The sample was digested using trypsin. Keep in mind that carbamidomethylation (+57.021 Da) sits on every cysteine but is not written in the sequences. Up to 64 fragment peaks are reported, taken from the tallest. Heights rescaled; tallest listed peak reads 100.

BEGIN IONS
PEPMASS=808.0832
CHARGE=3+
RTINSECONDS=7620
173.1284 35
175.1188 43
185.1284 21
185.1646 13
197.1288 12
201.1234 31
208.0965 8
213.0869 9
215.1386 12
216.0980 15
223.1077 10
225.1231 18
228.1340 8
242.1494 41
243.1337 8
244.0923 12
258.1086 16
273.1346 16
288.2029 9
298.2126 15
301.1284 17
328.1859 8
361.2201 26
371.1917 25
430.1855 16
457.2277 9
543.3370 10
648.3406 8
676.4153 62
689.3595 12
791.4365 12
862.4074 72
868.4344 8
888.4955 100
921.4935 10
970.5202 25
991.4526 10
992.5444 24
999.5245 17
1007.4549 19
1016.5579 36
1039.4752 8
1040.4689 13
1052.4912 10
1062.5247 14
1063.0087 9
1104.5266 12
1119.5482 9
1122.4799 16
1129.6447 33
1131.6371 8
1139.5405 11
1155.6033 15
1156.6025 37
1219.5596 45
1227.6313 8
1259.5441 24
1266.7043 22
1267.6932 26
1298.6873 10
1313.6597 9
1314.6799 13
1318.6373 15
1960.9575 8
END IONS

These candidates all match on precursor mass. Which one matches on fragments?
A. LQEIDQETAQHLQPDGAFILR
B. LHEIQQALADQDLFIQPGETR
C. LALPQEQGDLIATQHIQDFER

Option A, LQEIDQETAQHLQPDGAFILR.

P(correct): 0.99
What each peak is:
175.1188: y1
288.2029: y2
676.4153: y6
791.4365: y7
888.4955: y8
1016.5579: y9
1129.6447: y10
1266.7043: y11
242.1494: b2
371.1917: b3
999.5245: y9-NH3
689.3595: y12-NH3 2+
225.1231: b2-NH3
1139.5405: b10-NH3
244.0923: DGA internal